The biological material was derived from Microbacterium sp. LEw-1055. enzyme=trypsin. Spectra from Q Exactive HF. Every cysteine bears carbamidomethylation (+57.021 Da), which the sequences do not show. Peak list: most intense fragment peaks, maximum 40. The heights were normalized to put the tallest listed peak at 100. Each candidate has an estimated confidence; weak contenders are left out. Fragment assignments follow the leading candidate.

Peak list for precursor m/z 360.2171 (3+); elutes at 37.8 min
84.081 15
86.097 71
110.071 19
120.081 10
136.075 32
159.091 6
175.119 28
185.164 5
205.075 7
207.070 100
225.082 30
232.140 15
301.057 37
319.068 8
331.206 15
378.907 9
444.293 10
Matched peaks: 86.097 immonium L/I; 175.119 y1; 110.071 immonium H; 232.140 y2; 331.206 y3; 444.293 y4
Possible peptides: {"LGHEVVLVGR": "fairly confident"}
PTMs: none; Calculated mass: 1077.6295 Da; Precursor error: -0.0 ppm; Backbone bonds with an ion: 4 of 9; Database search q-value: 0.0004